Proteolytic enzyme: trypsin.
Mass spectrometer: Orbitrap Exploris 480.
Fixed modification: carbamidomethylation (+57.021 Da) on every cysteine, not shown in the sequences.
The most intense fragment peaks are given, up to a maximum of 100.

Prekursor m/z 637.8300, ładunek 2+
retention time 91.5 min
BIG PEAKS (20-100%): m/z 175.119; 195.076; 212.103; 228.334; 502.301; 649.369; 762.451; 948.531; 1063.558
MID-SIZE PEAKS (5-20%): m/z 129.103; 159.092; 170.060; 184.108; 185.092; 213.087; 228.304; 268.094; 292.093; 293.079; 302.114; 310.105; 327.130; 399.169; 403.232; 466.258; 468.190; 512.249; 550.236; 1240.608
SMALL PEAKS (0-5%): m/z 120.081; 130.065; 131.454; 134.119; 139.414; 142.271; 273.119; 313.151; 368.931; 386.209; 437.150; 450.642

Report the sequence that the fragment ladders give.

Precursor at m/z 637.8300 and 2+, hence neutral mass 1273.645 Da.

y series, read from the C-terminus, starting from water plus a proton (19.018):
y1 175.119: +156.101 = R
y3 403.232: +228.113 = a gap that may be D + L/I, or E + V, or M + P (this step gives no order)
y4 502.301: +99.069 = V
y5 649.369: +147.068 = F
y6 762.451: +113.082 = L/I
y7 948.531: +186.080 = W
y8 1063.558: +115.027 = D
Mass difference, last y ion to MH+: 211.09 = a gap that may be N + P (this step gives no order)

b ions read from the N-terminal end; the starting point is a proton (1.007):
b2 212.103: +211.096 = a gap that may be N + P (this step gives no order)
b3 327.130: +115.027 = D

These singly charged ions give only part of the sequence: <211.096>DWLFV<228.113>R. Leu and Ile weigh the same, so both are written L.

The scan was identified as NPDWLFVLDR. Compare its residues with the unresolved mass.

211.096 Da is NP, whose residues add up to 211.096.
228.113 Da is LD, whose residues add up to 228.111.
The whole peptide comes to 1273.646 Da, against 1273.645 measured.

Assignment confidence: confident
Peak assignments: imm F 120.081, imm W 159.092, y1+ 175.119, a2+ 184.108, int(PD-CO) 185.092, b2-NH3+ 195.076, b2+ 212.103, int(PD) 213.087, y2-NH3+ 273.119, int(DW) 302.114, b3-NH3+ 310.105, b3+ 327.130, int(PDW) 399.169, y3+ 403.232, y7-NH3++ 466.258, y4+ 502.301, int(PDWL) 512.249, y5+ 649.369, y6+ 762.451, y7+ 948.531, y8+ 1063.558